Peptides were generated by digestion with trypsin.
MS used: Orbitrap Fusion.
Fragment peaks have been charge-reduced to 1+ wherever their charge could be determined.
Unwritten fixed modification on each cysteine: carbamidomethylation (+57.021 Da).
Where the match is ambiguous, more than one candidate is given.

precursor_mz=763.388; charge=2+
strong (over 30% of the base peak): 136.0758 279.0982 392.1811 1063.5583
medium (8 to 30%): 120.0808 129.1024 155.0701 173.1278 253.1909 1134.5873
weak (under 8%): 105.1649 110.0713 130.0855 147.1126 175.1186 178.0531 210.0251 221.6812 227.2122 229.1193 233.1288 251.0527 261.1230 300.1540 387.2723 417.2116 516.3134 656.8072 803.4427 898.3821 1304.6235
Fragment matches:
136.0758: Imm-Y
175.1186: y1
229.1193: internal DL
233.1288: internal PY-CO
261.1230: internal PY
279.0982: b2
300.1540: internal DLA
387.2723: y3
392.1811: b3
516.3134: y4
803.4427: y6
1063.5583: y8
1134.5873: y9
Potential peptides:
1. YDLAPYTWELVR (99%)
PTMs: none
Elemental formula: C73H104N16O20
Calculated monoisotopic mass: 1524.7613 Da
Explained intensity: 71%
Bond coverage: 7 of 11
Stretches of unproven order: Y1-D2, P5-Y6, T7-W8, L10-V11